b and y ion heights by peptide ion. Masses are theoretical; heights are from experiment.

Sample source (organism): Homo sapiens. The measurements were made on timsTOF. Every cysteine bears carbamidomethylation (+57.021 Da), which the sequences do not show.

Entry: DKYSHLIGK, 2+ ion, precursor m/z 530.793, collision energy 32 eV
204.134; 411 <y2> | 317.218; 1000 <y3> | 407.193; 351 <b3> | 430.302; 421 <y4> | 494.225; 378 <b4>
567.361; 308 <y5> | 631.283; 393 <b5> | 654.393; 168 <y6> | 744.367; 762 <b6> | 817.457; 308 <y7>
857.452; 266 <b7> | 914.473; 215 <b8>

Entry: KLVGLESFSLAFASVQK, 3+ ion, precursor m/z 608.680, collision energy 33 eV
461.272; 593 <y4> | 511.360; 475 <b5> | 532.309; 424 <y5> | 640.403; 576 <b6> | 679.377; 1000 <y6>
682.385; 593 <b13²⁺> | 727.435; 517 <b7> | 750.414; 593 <y7> | 863.499; 322 <y8> | 874.503; 186 <b8>
950.531; 288 <y9> | 961.535; 381 <b9> | 1074.619; 517 <b10> | 1145.656; 169 <b11>

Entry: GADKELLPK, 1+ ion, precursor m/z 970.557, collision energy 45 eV
244.166; 691 <y2> | 357.250; 450 <y3> | 372.188; 1000 <b4> | 470.334; 342 <y4> | 501.230; 383 <b5>
614.314; 853 <b6> | 727.398; 423 <b7> | 727.471; 362 <y6>

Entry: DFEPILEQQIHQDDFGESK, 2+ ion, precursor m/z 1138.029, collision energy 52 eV
392.145; 718 <b3> | 420.209; 167 <y4> | 567.277; 385 <y5> | 682.304; 641 <y6> | 844.409; 551 <b7>
972.467; 474 <b8> | 1175.533; 1000 <y10> | 1303.591; 269 <y11> | 1478.727; 487 <b12>

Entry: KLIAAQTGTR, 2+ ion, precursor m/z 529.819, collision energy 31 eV
355.270; 214 <b3> | 426.307; 230 <b4> | 434.236; 175 <y4> | 497.345; 169 <b5> | 562.294; 344 <y5>
625.403; 111 <b6> | 633.331; 402 <y6> | 704.369; 1000 <y7> | 817.453; 857 <y8> | 884.520; 161 <b9>
930.537; 135 <y9>

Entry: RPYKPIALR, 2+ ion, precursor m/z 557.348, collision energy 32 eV
569.377; 1000 <y5> | 642.372; 864 <b5> | 697.472; 557 <y6> | 755.456; 670 <b6> | 826.493; 955 <b7>
860.535; 761 <y7> | 939.577; 830 <b8> | 957.588; 625 <y8>

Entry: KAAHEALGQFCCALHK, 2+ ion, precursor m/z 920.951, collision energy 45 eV
408.235; 1000 <b4> | 537.278; 457 <b5> | 608.315; 414 <b6> | 628.324; 414 <y5> | 721.399; 86 <b7>
778.421; 405 <b8> | 906.479; 354 <b9> | 1053.548; 310 <b10> | 1063.481; 578 <y8> | 1120.503; 517 <y9>

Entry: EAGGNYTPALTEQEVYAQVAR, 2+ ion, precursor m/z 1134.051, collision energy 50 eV
258.108; 434 <b3> | 315.130; 147 <b4> | 345.224; 263 <y3> | 429.173; 243 <b5> | 473.283; 255 <y4>
544.320; 267 <y5> | 592.236; 331 <b6> | 693.284; 1000 <b7> | 707.383; 359 <y6> | 790.337; 203 <b8>
806.452; 275 <y7> | 861.374; 179 <b9> | 935.495; 363 <y8> | 974.458; 207 <b10> | 1063.553; 227 <y9>
1075.505; 191 <b11> | 1192.596; 215 <y10> | 1293.643; 108 <y11> | 1406.727; 195 <y12> | 1574.817; 239 <y14>

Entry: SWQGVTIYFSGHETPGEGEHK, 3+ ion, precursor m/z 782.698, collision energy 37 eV
274.119; 939 <b2> | 402.177; 689 <b3> | 459.199; 134 <b4> | 470.236; 591 <y4> | 558.267; 244 <b5>
656.300; 262 <y6> | 706.315; 354 <y13²⁺> | 753.353; 165 <y7> | 787.847; 762 <y14²⁺> | 844.389; 360 <y15²⁺>
854.400; 445 <y8> | 894.913; 396 <y16²⁺> | 944.447; 408 <y17²⁺> | 972.958; 1000 <y18²⁺> | 1036.987; 408 <y19²⁺>
1177.523; 67 <y11> | 1264.555; 61 <y12> | 1574.687; 140 <y14>

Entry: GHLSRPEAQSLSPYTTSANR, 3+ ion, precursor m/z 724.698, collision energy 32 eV
289.162; 406 <y2> | 308.172; 176 <b3> | 447.231; 264 <y4> | 455.225; 489 <y8²⁺> | 498.741; 406 <y9²⁺>
532.268; 517 <b10²⁺> | 548.279; 126 <y5> | 551.305; 555 <b5> | 588.810; 758 <b11²⁺> | 632.326; 1000 <b12²⁺>
649.326; 280 <y6> | 662.828; 483 <y12²⁺> | 680.852; 286 <b13²⁺> | 762.868; 478 <y14²⁺> | 777.400; 126 <b7>
812.390; 225 <y7> | 889.445; 291 <y16²⁺> | 909.442; 352 <y8> | 932.961; 423 <y17²⁺> | 942.466; 49 <b18²⁺>
989.503; 517 <y18²⁺> | 996.474; 220 <y9> | 999.487; 374 <b19²⁺> | 1063.528; 302 <b10> | 1109.559; 319 <y10>
1176.612; 209 <b11> | 1263.644; 170 <b12>

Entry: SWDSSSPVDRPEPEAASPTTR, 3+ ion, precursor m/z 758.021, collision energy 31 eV
274.119; 488 <b2> | 389.146; 450 <b3> | 465.238; 78 <y9²⁺> | 474.267; 285 <y4> | 476.178; 273 <b4>
561.299; 165 <y5> | 563.210; 161 <b5> | 578.286; 252 <y11²⁺> | 632.336; 223 <y6> | 650.242; 393 <b6>
656.336; 355 <y12²⁺> | 672.297; 483 <b12²⁺> | 713.850; 417 <y13²⁺> | 811.910; 669 <y15²⁺> | 820.863; 289 <b15²⁺>
846.363; 256 <b8> | 855.426; 611 <y16²⁺> | 898.942; 471 <y17²⁺> | 929.469; 215 <y9> | 942.458; 1000 <y18²⁺>
961.390; 285 <b9> | 999.972; 521 <y19²⁺>